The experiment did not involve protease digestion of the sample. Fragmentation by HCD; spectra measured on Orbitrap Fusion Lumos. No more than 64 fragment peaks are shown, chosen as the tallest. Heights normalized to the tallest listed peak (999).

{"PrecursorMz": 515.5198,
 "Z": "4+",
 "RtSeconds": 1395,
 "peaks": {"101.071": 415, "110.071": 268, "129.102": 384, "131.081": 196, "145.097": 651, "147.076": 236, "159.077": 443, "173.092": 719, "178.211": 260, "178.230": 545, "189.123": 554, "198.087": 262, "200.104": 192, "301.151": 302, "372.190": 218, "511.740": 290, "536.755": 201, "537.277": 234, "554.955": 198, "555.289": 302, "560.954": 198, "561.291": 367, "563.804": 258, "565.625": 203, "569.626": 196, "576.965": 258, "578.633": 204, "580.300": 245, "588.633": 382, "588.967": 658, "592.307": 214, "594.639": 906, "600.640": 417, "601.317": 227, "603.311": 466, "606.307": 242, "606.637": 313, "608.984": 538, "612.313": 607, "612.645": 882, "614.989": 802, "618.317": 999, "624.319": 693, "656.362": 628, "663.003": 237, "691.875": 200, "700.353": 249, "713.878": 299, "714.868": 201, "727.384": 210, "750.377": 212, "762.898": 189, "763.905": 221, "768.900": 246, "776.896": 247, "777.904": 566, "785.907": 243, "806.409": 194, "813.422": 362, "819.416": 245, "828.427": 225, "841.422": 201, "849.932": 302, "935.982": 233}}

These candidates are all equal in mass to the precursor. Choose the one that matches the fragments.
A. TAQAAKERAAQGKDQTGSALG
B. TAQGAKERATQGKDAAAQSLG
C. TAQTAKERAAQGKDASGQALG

Best fit: A
The matched b and y ions number 13 for A, 6 for B and 7 for C.

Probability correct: 0.99
Interpreted peaks: 189.123: y2, 173.092: b2, 301.151: b3, 372.190: b4, 563.804: b11^2+, 592.307: b12^2+, 656.362: b13^2+, 713.878: b14^2+, 777.904: b15^2+, 828.427: b16^2+, 600.640: b18^3+, 935.982: b19^2+, 624.319: b19^3+, 555.289: b11-NH3^2+, 768.900: b15-H2O^2+, 819.416: b16-H2O^2+, 145.097: a2, 101.071: immonium Q